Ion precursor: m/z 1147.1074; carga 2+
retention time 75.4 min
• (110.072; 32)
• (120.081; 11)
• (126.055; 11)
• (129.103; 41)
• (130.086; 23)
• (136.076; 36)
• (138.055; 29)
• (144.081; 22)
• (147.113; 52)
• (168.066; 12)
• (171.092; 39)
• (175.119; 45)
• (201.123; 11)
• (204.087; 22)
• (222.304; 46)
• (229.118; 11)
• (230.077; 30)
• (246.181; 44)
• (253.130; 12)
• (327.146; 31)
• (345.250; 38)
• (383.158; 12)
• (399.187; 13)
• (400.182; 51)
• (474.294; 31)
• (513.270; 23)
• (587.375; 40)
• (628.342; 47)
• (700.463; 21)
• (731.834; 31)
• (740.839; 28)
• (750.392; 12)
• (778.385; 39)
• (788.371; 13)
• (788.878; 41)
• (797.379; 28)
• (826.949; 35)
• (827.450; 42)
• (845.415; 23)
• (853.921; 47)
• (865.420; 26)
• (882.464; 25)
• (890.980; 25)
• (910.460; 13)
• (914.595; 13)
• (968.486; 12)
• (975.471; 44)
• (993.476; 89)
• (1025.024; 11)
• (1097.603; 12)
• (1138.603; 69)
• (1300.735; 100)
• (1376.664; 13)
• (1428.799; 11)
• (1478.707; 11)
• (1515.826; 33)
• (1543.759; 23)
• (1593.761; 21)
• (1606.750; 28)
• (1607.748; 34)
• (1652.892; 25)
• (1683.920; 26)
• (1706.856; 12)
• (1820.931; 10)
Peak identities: 110.072 (immonium H), 129.103 (y1-H2O), 130.086 (y1-NH3), 147.113 (y1), 201.123 (int(EV-CO)), 229.118 (int(EV)), 230.077 (b2), 246.181 (y2), 345.250 (y3), 383.158 (b4-NH3), 400.182 (b4), 474.294 (y4), 513.270 (b5), 587.375 (y5), 700.463 (y6), 731.834 (b14-H2O++), 740.839 (b14++), 750.392 (a7), 778.385 (b7), 788.371 (b15-H2O++), 788.878 (b15-NH3++), 797.379 (b15++), 826.949 (y15++), 827.450 (y15++ M+1), 845.415 (b16-NH3++), 853.921 (b16++), 865.420 (b8), 882.464 (y16-NH3++), 890.980 (y16++), 910.460 (b17++), 914.595 (y8), 975.471 (b9-H2O), 993.476 (b9), 1138.603 (precursor-NH3++), 1300.735 (y12), 1428.799 (y13), 1515.826 (y14), 1593.761 (b15), 1652.892 (y15), 1706.856 (b16)
Top candidate: DNLGIQHSQPSSDTLLLEVVK (0.99)
Formula: C99H165N27O35 | Precursor error: +1.8 ppm | Explained intensity: 70% | Source protein: Neurobeachin-like protein 1 (NBEAL1, Q6ZS30) | Residues: 1831-1851 | Taxon: Homo sapiens

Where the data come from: The analysed material came from Homo sapiens. The sample: material: kidney tissue; method: LC-MS/MS, Q Exactive HF. Digestion protease: trypsin. Peptides were fragmented with HCD.